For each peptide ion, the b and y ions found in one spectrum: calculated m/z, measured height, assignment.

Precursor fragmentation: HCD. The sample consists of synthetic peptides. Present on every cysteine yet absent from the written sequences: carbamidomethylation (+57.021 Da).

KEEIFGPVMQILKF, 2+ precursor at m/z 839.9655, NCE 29
294.181, 100% [y2]; 1032.591, 60% [y9]; 1179.659, 50% [y10]; 647.340, 48% [b5]; 500.271, 47% [b4]; 1272.666, 38% [b11]; 407.265, 36% [y3]; 1385.750, 33% [b12];
1159.582, 32% [b10]; 580.294, 31% [b10²⁺]; 636.836, 26% [b11²⁺]; 900.483, 24% [b8]; 975.570, 24% [y8]; 704.361, 23% [b6]; 387.187, 22% [b3]; 258.145, 20% [b2];
757.426, 15% [b13²⁺]; 1031.523, 14% [b9]; 779.448, 14% [y6]; 520.349, 12% [y4]; 1292.744, 11% [y11]; 516.265, 8% [b9²⁺]; 648.408, 8% [y5]; 693.378, 6% [b12²⁺];
1421.786, 6% [y12]; 401.211, 4% [b7²⁺]; 166.086, 3% [y1]; 450.745, 2% [b8²⁺]; 801.414, 2% [b7]; 775.918, 2% [y13²⁺]; 1550.829, 1% [y13]

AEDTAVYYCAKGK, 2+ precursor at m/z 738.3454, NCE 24
889.424, 100% [y7]; 988.492, 62% [y8]; 638.306, 49% [y11²⁺]; 726.360, 38% [y6]; 488.199, 31% [b5]; 1059.529, 29% [y9]; 587.267, 28% [b6]; 201.087, 24% [b2];
204.134, 21% [y2]; 580.792, 20% [y10²⁺]; 316.114, 20% [b3]; 1275.604, 20% [y11]; 417.162, 18% [b4]; 1160.577, 12% [y10]; 913.394, 10% [b8]; 563.297, 9% [y5];
702.827, 8% [y12²⁺]; 750.330, 8% [b7]; 332.229, 6% [y3]; 530.268, 6% [y9²⁺]; 1272.557, 6% [b11]

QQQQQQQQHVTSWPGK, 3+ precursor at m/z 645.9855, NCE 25
301.187, 100% [y3]; 712.357, 89% [y12²⁺]; 257.124, 70% [b2]; 648.328, 62% [y11²⁺]; 840.416, 54% [y14²⁺]; 776.387, 51% [y13²⁺]; 584.299, 42% [y10²⁺]; 385.183, 37% [b3];
641.300, 25% [b5]; 675.346, 24% [y6]; 456.240, 21% [y8²⁺]; 520.270, 20% [y9²⁺]; 774.414, 18% [y7]; 147.113, 18% [y1]; 204.134, 13% [y2]; 911.473, 13% [y8];
574.298, 11% [y5]; 487.266, 10% [y4]; 631.305, 10% [b10²⁺]; 904.445, 9% [y15²⁺]; 581.771, 8% [b9²⁺]; 513.242, 8% [b4]; 769.359, 6% [b6]; 725.345, 5% [b12²⁺]

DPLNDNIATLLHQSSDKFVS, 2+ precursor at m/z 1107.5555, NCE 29
1050.042, 100% [y19²⁺]; 1055.034, 91% [b19²⁺]; 1005.500, 68% [b18²⁺]; 782.368, 42% [b7]; 1034.490, 39% [y9]; 1432.743, 32% [y13]; 440.214, 26% [b4]; 669.284, 24% [b6];
1147.574, 22% [y10]; 931.966, 22% [b17²⁺]; 555.241, 21% [b5]; 944.974, 19% [y17²⁺]; 1361.706, 19% [y12]; 326.171, 17% [b3]; 480.282, 16% [y4]; 853.405, 15% [b8];
769.373, 15% [y7]; 213.087, 14% [b2]; 1260.658, 13% [y11]; 897.431, 13% [y8]; 1067.537, 12% [b10]; 1001.516, 10% [y18²⁺]; 954.453, 9% [b9]; 1180.621, 9% [b11];
1659.870, 8% [y15]; 1317.680, 8% [b12]; 1445.738, 8% [b13]; 830.439, 7% [y15²⁺]; 1545.827, 6% [y14]; 1888.940, 5% [y17]; 595.309, 5% [y5]; 682.341, 5% [y6];
867.918, 4% [b16²⁺]; 1774.897, 3% [y16]; 1734.829, 3% [b16]; 773.417, 3% [y14²⁺]; 810.405, 3% [b15²⁺]; 1532.770, 3% [b14]; 887.952, 3% [y16²⁺]; 352.187, 1% [y3]

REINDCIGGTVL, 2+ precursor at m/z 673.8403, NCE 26
1116.510, 100% [b10]; 901.420, 95% [b7]; 788.336, 49% [b6]; 231.170, 42% [y2]; 558.759, 40% [b10²⁺]; 1015.463, 36% [b9]; 958.441, 31% [b8]; 479.724, 24% [b8²⁺];
451.213, 22% [b7²⁺]; 1215.579, 17% [b11]; 508.235, 15% [b9²⁺]; 628.305, 14% [b5]; 394.671, 11% [b6²⁺]; 132.102, 10% [y1]; 513.278, 9% [b4]; 399.235, 8% [b3];
608.293, 6% [b11²⁺]; 446.261, 5% [y5]; 332.218, 3% [y3]; 286.151, 2% [b2]; 389.239, 1% [y4]; 559.345, 1% [y6]; 948.445, 1% [y9]

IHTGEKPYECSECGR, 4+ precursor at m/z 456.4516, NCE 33
392.171, 100% [y3]; 251.150, 45% [b2]; 232.140, 32% [y2]; 521.214, 22% [y4]; 175.119, 13% [y1]; 528.261, 11% [b9²⁺]; 608.246, 10% [y5]; 463.740, 9% [b8²⁺];
538.262, 9% [b5]; 352.198, 7% [b3]; 196.589, 5% [y3²⁺]; 666.357, 3% [b6]; 651.793, 2% [b11²⁺]; 768.276, 1% [y6]; 409.219, 1% [b4]; 382.208, 1% [b7²⁺];
1055.516, 1% [b9]; 926.473, 1% [b8]; 269.635, 1% [b5²⁺]; 707.790, 1% [y11²⁺]; 384.642, 1% [y6²⁺]

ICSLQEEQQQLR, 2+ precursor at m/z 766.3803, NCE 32
1258.639, 100% [y10]; 930.464, 75% [y7]; 1058.522, 75% [y8]; 274.122, 54% [b2]; 801.421, 47% [y6]; 361.154, 44% [b3]; 672.379, 33% [y5]; 1171.607, 30% [y9];
544.320, 22% [y4]; 175.119, 21% [y1]; 416.262, 18% [y3]; 288.203, 15% [y2]; 1418.669, 8% [y11]; 474.238, 4% [b4]; 602.297, 3% [b5]; 709.838, 2% [y11²⁺];
529.765, 2% [y8²⁺]; 731.339, 2% [b6]; 860.382, 1% [b7]; 586.307, 1% [y9²⁺]; 1116.499, 1% [b9]; 988.440, 1% [b8]; 1244.558, 1% [b10]

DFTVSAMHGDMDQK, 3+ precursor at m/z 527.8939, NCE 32
560.232, 100% [y10²⁺]; 660.290, 66% [y12²⁺]; 275.171, 54% [y2]; 609.766, 48% [y11²⁺]; 263.103, 47% [b2]; 147.113, 43% [y1]; 693.287, 43% [y6]; 830.346, 36% [y7];
1119.456, 28% [y10]; 521.239, 26% [y4]; 415.677, 24% [y7²⁺]; 961.387, 18% [y8]; 481.197, 16% [y8²⁺]; 364.150, 15% [b3]; 516.716, 13% [y9²⁺]; 390.198, 8% [y3];
1032.424, 7% [y9]

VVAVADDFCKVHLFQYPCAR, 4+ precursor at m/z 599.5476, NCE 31
1013.967, 100% [y16²⁺]; 199.144, 71% [b2]; 503.239, 69% [y4]; 941.430, 56% [y7]; 978.448, 41% [y15²⁺]; 676.314, 40% [y16³⁺]; 794.361, 37% [y6]; 666.303, 35% [y5];
733.015, 32% [y18³⁺]; 863.421, 28% [y13²⁺]; 1191.573, 27% [y9]; 920.935, 26% [y14²⁺]; 1054.514, 26% [y8]; 270.181, 24% [b3]; 709.336, 23% [y17³⁺]; 789.887, 17% [y12²⁺];
709.872, 10% [y11²⁺]; 652.635, 10% [y15³⁺]; 1290.641, 10% [y10]; 596.290, 9% [y9²⁺]; 175.119, 8% [y1]; 1063.501, 7% [y17²⁺]; 252.123, 7% [y4²⁺]; 614.292, 7% [y14³⁺];
645.824, 6% [y10²⁺]; 575.950, 4% [y13³⁺]; 406.187, 4% [y3]; 766.038, 4% [y19³⁺]; 1099.020, 3% [y18²⁺]; 333.655, 1% [y5²⁺]; 246.156, 1% [y2]

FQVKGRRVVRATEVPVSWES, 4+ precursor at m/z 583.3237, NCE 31
637.374, 100% [b17³⁺]; 699.401, 58% [b18³⁺]; 608.364, 50% [b16³⁺]; 106.050, 25% [y1]; 742.415, 24% [b19³⁺]; 575.341, 19% [b15³⁺]; 542.990, 18% [b14³⁺]; 235.092, 7% [y2];
955.558, 6% [b17²⁺]; 813.981, 5% [b14²⁺]; 509.967, 5% [b13³⁺]; 912.042, 5% [b16²⁺]; 764.447, 2% [b13²⁺]; 728.406, 2% [y19³⁺]; 1048.597, 2% [b18²⁺]; 421.172, 1% [y3];
276.134, 1% [b2]; 685.720, 1% [y18³⁺]; 436.764, 1% [b7²⁺]

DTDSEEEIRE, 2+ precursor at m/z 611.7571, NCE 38
417.246, 100% [y3]; 675.331, 93% [y5]; 217.082, 93% [b2]; 891.405, 86% [y7]; 1006.432, 77% [y8]; 546.288, 66% [y4]; 304.162, 61% [y2]; 804.373, 46% [y6];
332.109, 25% [b3]; 419.141, 7% [b4]; 148.060, 6% [y1]; 548.183, 2% [b5]; 677.226, 1% [b6]; 806.269, 1% [b7]; 1107.480, 1% [y9]

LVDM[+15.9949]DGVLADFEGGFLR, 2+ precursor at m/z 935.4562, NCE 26
1124.573, 100% [y10]; 1011.489, 93% [y9]; 940.452, 61% [y8]; 746.339, 34% [b7]; 549.314, 26% [y5]; 1280.663, 24% [y12]; 825.425, 23% [y7]; 647.271, 21% [b6];
859.423, 20% [b8]; 930.460, 16% [b9]; 678.357, 15% [y6]; 1395.690, 14% [y13]; 590.249, 14% [b5]; 328.187, 12% [b3]; 1223.642, 12% [y11]; 213.160, 12% [b2];
829.380, 12% [y15²⁺]; 288.203, 12% [y2]; 175.119, 11% [y1]; 475.222, 8% [b4]; 1657.753, 7% [y15]; 1045.487, 5% [b10]; 492.293, 5% [y4]; 435.271, 5% [y3];
771.867, 4% [y14²⁺]

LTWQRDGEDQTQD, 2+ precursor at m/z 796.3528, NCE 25
262.103, 100% [y2]; 1229.555, 91% [b10]; 689.287, 80% [y11²⁺]; 1330.602, 79% [b11]; 363.151, 78% [y3]; 729.834, 78% [b12²⁺]; 665.805, 68% [b11²⁺]; 986.469, 57% [b8];
1101.496, 52% [b9]; 685.378, 43% [b5]; 1063.429, 32% [y9]; 215.139, 31% [b2]; 615.281, 30% [b10²⁺]; 1191.487, 26% [y10]; 800.405, 25% [b6]; 491.210, 16% [y4];
1377.567, 15% [y11]; 606.237, 15% [y5]; 907.328, 14% [y8]; 857.426, 13% [b7]; 739.811, 11% [y12²⁺]; 529.277, 10% [b4]; 792.301, 9% [y7]; 551.252, 6% [b9²⁺];
596.247, 5% [y10²⁺]